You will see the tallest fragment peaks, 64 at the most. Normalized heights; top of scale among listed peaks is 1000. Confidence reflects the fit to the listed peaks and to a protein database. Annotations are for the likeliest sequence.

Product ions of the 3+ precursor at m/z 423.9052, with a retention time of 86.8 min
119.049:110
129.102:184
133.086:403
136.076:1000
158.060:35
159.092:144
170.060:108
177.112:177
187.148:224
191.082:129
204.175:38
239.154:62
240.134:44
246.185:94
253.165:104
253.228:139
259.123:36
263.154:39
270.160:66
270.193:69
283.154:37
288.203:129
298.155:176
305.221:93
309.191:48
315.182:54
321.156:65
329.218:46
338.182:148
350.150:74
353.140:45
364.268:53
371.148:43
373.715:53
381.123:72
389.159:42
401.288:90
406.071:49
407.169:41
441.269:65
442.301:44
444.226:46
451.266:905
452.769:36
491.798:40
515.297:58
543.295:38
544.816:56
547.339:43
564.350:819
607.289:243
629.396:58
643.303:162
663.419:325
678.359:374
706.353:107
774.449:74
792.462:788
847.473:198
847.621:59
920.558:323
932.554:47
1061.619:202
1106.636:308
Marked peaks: y2 = 338.182; y3 = 451.266; y4 = 564.350; y5 = 663.419; y6 = 792.462; y7 = 920.558; y8 = 1106.636; b2 = 350.150; b4 = 607.289; b5 = 706.353; b8++ = 544.816; y2-NH3 = 321.156; y6-H2O = 774.449; a5 = 678.359; internal LR = 270.193; internal WK = 315.182; internal WKE = 444.226; internal WKEV = 543.295; immonium Y = 136.076; immonium W = 159.092
Rank 1: YWKEVLLRY
P(correct): 99%
Modified residues: none
Chemical formula: C63H92N14O14
Theoretical neutral mass: 1268.6917 Da
Precursor error: +1.6 ppm
From protein: Histone acetyltransferase KAT7 (KAT7, O95251)
Protein's organism: Homo sapiens
Precursor neutral mass: 1268.694 Da
Order taken from the database: none

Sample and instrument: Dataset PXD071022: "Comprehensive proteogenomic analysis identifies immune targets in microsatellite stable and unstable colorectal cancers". The analysed material came from Homo sapiens. The sample: material: primary tumor tissue (colon); clinical group: colorectal adenocarcinoma; extract: HLA class I peptides (W6/32 immunoprecipitation). Protease treatment was omitted before the peptides were measured. Instrument used: Orbitrap Ascend.